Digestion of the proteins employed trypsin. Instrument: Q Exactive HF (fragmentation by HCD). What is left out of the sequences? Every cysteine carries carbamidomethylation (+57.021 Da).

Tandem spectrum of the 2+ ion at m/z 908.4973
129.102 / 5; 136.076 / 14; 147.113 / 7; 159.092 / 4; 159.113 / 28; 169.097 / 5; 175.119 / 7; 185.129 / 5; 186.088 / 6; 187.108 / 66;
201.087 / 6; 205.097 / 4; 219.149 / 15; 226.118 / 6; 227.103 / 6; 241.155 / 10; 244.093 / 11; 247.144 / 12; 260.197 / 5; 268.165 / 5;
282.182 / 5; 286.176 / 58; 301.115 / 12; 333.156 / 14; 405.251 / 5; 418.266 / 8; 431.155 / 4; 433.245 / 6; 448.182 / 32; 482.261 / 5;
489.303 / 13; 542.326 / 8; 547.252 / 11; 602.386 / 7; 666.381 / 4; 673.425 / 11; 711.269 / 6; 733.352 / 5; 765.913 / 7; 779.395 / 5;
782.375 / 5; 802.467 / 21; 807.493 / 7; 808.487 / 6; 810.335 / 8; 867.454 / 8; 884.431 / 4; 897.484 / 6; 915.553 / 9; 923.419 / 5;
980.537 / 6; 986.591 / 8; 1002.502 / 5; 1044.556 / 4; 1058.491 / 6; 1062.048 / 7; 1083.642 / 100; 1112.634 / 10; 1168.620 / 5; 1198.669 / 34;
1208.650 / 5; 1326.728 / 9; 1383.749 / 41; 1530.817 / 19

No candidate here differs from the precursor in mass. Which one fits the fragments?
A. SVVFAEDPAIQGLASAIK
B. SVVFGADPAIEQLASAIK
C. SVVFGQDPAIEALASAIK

Candidate C: SVVFGQDPAIEALASAIK.

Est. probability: 99%
Labelled peaks: 129.10 (y1-18), 147.11 (y1), 159.11 (a2), 169.10 (b2-18), 185.13 (int AI), 186.09 (int GQ), 187.11 (b2), 201.09 (int EA), 205.10 (int FG), 219.15 (int VF-28), 244.09 (int QD), 247.14 (int VF), 260.20 (y2), 268.17 (b3-18), 282.18 (int PAI), 286.18 (b3), 301.12 (int GQD), 333.16 (int FGQ), 405.25 (a4), 418.27 (y4), 433.25 (b4), 448.18 (int FGQD), 482.26 (int PAIEA), 489.30 (y5), 542.33 (y11(2+)), 602.39 (y6), 673.43 (y7), 733.35 (b7), 765.91 (y15(2+)), 802.47 (y8), 915.55 (y9), 986.59 (y10), 1083.64 (y11), 1198.67 (y12), 1326.73 (y13), 1383.75 (y14), 1530.82 (y15)